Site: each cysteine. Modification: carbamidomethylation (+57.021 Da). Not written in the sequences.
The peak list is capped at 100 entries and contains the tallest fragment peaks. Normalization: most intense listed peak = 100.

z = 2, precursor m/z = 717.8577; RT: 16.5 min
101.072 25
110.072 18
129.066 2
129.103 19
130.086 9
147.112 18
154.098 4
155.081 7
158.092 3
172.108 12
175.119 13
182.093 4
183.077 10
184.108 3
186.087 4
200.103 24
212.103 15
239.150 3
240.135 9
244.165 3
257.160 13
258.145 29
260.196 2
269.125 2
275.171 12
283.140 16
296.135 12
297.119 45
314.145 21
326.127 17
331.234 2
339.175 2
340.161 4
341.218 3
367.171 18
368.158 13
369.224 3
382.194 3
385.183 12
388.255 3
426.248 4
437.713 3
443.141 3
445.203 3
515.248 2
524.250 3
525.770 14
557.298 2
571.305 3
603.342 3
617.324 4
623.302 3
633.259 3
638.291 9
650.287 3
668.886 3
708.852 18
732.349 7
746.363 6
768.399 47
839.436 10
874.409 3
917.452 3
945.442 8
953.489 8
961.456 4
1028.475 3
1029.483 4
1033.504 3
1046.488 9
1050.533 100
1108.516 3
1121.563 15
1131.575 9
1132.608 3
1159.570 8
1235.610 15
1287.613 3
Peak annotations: y1 +R = 175.12, y3 +PP = 369.22, y4 +G = 426.25, y8 = 768.40, y9 +A = 839.44, y11 +PN = 1050.53, y11++ = 525.77, y12 +A = 1121.56, y13 +N = 1235.61, b2 +QA = 200.10, b3 +N = 314.15, b4 +A = 385.18, y1-NH3 = 158.09, y11-NH3 = 1033.50, b2-H2O = 182.09, b2-NH3 = 183.08, b3-H2O = 296.14, b3-NH3 = 297.12, b4-H2O = 367.17, b4-NH3 = 368.16, b7-NH3 = 650.29, b8-H2O = 746.36, a1 = 101.07, a2 = 172.11, precursor-H2O++ = 708.85, internal GP = 155.08, internal PN-CO = 184.11, internal AN = 186.09, internal PN = 212.10, internal NAP = 283.14
Peptide: QANAPNAPTGSGPPR (confidence 99%)
Chemical formula: C59H95N21O21; Bonds covered: 8 of 14; Protein match: Efflux transporter, HAE1 family, MFP subunit (MXAN_5031, Q1D2D7); Protein's organism: Myxococcus xanthus; Precursor neutral mass: 1433.701 Da; Residues the ladder does not order: Q1-A2, P5-N6, P8-S11

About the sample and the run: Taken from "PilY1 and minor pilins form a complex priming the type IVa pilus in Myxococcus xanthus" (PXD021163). Species sampled: Myxococcus xanthus DK 1622. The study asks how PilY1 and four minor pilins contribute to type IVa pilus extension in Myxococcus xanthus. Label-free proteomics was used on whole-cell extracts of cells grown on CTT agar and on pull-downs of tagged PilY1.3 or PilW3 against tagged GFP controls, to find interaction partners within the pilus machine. Experimental condition: strain: DK1622 derivative. Digestion protease: trypsin. Data were collected on Q Exactive.